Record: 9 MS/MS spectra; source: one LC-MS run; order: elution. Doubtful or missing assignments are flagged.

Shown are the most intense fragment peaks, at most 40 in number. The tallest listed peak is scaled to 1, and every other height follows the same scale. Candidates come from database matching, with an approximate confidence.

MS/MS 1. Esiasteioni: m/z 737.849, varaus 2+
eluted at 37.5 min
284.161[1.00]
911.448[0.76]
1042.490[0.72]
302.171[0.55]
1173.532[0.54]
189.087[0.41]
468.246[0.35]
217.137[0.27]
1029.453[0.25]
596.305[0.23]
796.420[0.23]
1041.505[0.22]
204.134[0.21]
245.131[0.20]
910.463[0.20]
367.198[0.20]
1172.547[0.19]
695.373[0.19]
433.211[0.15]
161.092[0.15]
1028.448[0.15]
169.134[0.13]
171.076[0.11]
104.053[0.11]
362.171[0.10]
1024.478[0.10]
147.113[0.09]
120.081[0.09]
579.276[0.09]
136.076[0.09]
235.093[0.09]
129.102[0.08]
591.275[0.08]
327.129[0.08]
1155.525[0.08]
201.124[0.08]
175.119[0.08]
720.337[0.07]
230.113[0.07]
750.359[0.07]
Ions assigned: 147.113 y1, 204.134 y2, 367.198 y3, 468.246 y4, 596.305 y5, 695.373 y6, 796.420 y7, 911.448 y8, 1042.490 y9, 1173.532 y10, 189.087 b2, 302.171 b3, 433.211 b4, 129.102 y1-H2O, 579.276 y5-NH3, 1024.478 y9-H2O, 1155.525 y10-H2O, 171.076 b2-H2O, 284.161 b3-H2O, 161.092 a2, 201.124 internal-SI, 217.137 internal-IM-CO, 230.113 internal-QT, 245.131 internal-IM, 104.053 immonium M, 136.076 immonium Y
Possible peptides:
* TSIMMN(deam)TVQTYGK (0.99)
Molecular formula: C62H103N15O22S2
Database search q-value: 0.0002
Precursor neutral mass: 1473.683 Da

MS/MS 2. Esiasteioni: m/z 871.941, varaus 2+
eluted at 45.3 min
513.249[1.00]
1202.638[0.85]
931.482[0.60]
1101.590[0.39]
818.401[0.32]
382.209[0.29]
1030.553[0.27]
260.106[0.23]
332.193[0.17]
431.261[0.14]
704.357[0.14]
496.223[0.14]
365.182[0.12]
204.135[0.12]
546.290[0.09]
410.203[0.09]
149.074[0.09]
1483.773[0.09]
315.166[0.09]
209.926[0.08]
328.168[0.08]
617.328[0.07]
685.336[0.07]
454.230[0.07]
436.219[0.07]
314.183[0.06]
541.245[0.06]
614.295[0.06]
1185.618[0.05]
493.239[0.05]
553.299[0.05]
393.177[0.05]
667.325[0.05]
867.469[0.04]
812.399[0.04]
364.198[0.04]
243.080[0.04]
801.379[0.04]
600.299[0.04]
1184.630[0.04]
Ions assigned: 204.135 y2, 332.193 y3, 431.261 y4, 546.290 y5, 617.328 y6, 704.357 y7, 818.401 y8, 931.482 y9, 1030.553 y10, 1101.590 y11, 1202.638 y12, 1483.773 y15, 260.106 b2, 541.245 b5, 812.399 b8, 314.183 y3-H2O, 315.166 y3-NH3, 600.299 y6-NH3, 801.379 y8-NH3, 1184.630 y12-H2O, 1185.618 y12-NH3, 243.080 b2-NH3, 513.249 a5, 410.203 internal-QD(-h2o)AI
Possible peptides:
* MQD(-h2o)AITAVINSADVQGK (0.85)
Molecular formula: C73H123N21O26S
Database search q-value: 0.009
Precursor neutral mass: 1741.867 Da

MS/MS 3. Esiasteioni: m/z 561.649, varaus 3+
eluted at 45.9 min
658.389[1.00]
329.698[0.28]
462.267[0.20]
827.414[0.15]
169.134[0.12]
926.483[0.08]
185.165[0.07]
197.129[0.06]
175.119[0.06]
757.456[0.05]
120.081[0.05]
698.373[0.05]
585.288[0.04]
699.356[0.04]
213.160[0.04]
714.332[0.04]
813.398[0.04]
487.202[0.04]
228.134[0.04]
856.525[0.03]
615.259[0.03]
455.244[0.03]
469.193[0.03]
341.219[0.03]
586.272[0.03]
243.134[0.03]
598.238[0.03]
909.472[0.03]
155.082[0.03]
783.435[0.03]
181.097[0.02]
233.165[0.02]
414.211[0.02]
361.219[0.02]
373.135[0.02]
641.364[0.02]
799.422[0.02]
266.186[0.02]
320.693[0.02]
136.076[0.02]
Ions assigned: 175.119 y1, 361.219 y3, 462.267 y4, 658.389 y6, 329.698 y6++, 757.456 y7, 856.525 y8, 213.160 b2, 341.219 b3, 585.288 b5, 698.373 b6, 827.414 b7, 926.483 b8, 641.364 y6-NH3, 320.693 y6-H2O++, 185.165 a2, 799.422 a7, 169.134 internal-VP-CO, 197.129 internal-VP, 228.134 internal-VQ, 243.134 internal-EI, 373.135 internal-QN(deam)E, 487.202 internal-N(deam)EIE
Possible peptides:
* IVQN(deam)EIEVVPVTSVR (0.95)
Molecular formula: C74H127N19O25
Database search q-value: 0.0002
Precursor neutral mass: 1681.925 Da

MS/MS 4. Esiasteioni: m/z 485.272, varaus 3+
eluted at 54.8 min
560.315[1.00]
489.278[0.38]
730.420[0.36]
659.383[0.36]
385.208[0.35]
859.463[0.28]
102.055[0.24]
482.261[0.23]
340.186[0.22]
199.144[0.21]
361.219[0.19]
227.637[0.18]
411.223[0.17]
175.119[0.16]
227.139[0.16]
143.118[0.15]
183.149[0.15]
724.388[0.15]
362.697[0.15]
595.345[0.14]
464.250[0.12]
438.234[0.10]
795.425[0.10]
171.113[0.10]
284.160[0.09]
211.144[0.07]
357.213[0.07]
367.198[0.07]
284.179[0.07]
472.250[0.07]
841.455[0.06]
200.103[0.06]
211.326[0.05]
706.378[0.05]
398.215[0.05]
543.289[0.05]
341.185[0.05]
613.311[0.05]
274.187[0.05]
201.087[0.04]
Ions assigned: 175.119 y1, 274.187 y2, 361.219 y3, 489.278 y4, 560.315 y5, 659.383 y6, 730.420 y7, 859.463 y8, 227.139 b2, 284.160 b3, 385.208 b4, 482.261 b5, 595.345 b6, 724.388 b7, 795.425 b8, 472.250 y4-NH3, 543.289 y5-NH3, 841.455 y8-H2O, 367.198 b4-H2O, 464.250 b5-H2O, 706.378 b7-H2O, 199.144 a2, 357.213 a4, 143.118 internal-LG-CO, 171.113 internal-LG, 183.149 internal-PI-CO, 200.103 internal-AQ, 201.087 internal-EA, 211.144 internal-PI, 340.186 internal-PIE, 411.223 internal-PIEA, 102.055 immonium E
Possible peptides:
* (+26)-SLGTPIEAVAQSVR (0.90)
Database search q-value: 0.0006
Precursor neutral mass: 1452.794 Da

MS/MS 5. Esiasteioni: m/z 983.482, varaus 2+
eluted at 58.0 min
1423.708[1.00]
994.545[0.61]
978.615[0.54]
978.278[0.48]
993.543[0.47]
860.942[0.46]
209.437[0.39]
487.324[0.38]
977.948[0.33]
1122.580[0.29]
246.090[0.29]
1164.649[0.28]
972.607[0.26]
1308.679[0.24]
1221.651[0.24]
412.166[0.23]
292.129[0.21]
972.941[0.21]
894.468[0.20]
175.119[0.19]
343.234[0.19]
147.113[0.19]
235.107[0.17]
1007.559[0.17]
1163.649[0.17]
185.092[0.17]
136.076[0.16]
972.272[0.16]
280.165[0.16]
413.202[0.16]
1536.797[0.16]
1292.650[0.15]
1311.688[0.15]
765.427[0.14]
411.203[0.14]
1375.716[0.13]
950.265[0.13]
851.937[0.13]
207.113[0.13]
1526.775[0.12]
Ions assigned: 175.119 y1, 765.427 y7, 894.468 y8, 1007.559 y9, 1122.580 y10, 1221.651 y11, 1308.679 y12, 1423.708 y13, 1536.797 y14, 860.942 y16++, 246.090 b2, 851.937 y16-H2O++, 412.166 b4-H2O, 413.202 internal-PSIN(deam)
Possible peptides:
* MNPSIN(deam)SVDIESATAFIR (0.99)
Molecular formula: C84H136N22O30S
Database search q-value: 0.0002
Precursor neutral mass: 1964.949 Da

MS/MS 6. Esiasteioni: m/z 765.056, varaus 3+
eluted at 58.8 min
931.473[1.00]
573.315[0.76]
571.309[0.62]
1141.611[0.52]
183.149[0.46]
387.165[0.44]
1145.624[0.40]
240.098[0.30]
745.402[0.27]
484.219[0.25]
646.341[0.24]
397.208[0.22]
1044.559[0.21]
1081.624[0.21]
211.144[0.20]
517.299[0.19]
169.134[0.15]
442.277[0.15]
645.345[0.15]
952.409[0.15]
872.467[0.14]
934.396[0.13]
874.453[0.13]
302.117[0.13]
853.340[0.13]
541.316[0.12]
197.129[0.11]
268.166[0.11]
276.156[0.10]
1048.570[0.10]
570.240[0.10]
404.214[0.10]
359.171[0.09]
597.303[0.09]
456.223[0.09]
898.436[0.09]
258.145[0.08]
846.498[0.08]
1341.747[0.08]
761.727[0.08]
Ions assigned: 1048.570 y10, 1145.624 y11, 573.315 y11++, 1341.747 y13, 853.340 b7, 952.409 b8, 1081.624 y11-CH4SO, 541.316 y11-CH4SO++, 934.396 b8-H2O
Possible peptides:
* EMYN(deam)SLNVPVPGM(ox)VDAVTVLK (0.30)
* EMYNSLN(deam)VPVPGM(ox)VDAVTVLK (0.30)
Too few site-determining ions to place the modification firmly.
Precursor neutral mass: 2292.146 Da

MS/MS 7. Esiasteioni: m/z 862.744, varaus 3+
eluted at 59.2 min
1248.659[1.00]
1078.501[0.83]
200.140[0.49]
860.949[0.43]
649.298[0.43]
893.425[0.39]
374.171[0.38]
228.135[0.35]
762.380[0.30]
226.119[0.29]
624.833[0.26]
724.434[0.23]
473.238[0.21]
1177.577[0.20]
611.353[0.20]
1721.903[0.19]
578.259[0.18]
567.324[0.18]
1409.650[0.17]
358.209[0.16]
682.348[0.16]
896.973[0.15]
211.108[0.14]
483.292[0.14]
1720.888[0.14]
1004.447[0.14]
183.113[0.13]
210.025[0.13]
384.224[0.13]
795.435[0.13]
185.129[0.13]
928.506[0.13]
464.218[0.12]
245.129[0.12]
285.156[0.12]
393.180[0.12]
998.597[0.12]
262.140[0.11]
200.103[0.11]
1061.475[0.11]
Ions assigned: no assignments
Possible peptides: not identified
Precursor neutral mass: 2585.210 Da

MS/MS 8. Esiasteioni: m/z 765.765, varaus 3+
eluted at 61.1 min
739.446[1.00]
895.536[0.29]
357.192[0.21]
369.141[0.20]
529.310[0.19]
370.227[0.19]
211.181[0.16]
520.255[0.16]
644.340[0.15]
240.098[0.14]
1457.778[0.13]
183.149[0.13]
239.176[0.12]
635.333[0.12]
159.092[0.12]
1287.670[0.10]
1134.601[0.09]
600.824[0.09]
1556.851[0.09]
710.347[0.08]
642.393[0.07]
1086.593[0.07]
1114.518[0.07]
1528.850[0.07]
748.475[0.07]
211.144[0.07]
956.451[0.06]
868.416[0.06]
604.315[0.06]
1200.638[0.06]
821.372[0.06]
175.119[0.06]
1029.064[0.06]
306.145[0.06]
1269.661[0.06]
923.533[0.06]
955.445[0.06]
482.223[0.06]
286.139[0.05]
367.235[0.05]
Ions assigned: 175.119 y1, 529.310 y5, 642.393 y6, 739.446 y7, 370.227 y7++, 895.536 y9, 1029.064 y19++, 239.176 b2, 367.235 b3, 923.533 b8, 1086.593 b9, 1200.638 b10, 600.824 b10++, 1287.670 b11, 644.340 b11++, 1457.778 b13, 1556.851 b14, 1269.661 b11-H2O, 635.333 b11-H2O++, 211.181 a2, 1528.850 a14, 183.149 internal-PI-CO, 211.144 internal-PI
Possible peptides:
* (+26)-VLQGLRETYNSLGVPIGPTVR (0.60)
Precursor neutral mass: 2294.273 Da

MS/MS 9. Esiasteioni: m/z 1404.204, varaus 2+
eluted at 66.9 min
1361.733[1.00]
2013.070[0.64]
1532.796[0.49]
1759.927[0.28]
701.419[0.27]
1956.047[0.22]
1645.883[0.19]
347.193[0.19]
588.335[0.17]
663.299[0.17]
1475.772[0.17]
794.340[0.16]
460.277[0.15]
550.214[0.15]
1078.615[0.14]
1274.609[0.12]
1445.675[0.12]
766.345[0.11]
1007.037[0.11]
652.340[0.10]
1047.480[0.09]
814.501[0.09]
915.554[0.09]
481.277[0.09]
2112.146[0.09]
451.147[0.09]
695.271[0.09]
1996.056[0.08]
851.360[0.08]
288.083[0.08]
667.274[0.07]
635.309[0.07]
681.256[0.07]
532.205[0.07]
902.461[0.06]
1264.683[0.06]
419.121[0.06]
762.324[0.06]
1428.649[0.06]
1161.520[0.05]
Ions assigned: 347.193 y3, 460.277 y4, 588.335 y5, 701.419 y6, 814.501 y7, 915.554 y8, 1078.615 y9, 1264.683 y11, 1361.733 y12, 1475.772 y13, 1532.796 y14, 1645.883 y15, 1759.927 y16, 1956.047 y18, 2013.070 y19, 1007.037 y19++, 2112.146 y20, 532.205 b5, 695.271 b6, 794.340 b7, 851.360 b8, 1047.480 b10, 1161.520 b11, 1274.609 b12, 1445.675 b14, 1996.056 y19-NH3, 1428.649 b14-NH3, 667.274 a6, 766.345 a7, 288.083 internal-N(deam)GD, 419.121 internal-MN(deam)GD, 451.147 internal-N(deam)GDY, 481.277 internal-PVNLG
Possible peptides:
* LMN(deam)GDYVGPVNLGNPGEYTILQLAEK picked at isotope +1 (0.90)
Molecular formula: C125H196N30O41S
Precursor neutral mass: 2806.393 Da (M+1 peak)

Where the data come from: Species: Synechocystis sp. PCC 6803 substr. GT-I. Proteolysis: trypsin. Instrument: Q Exactive HF, HCD.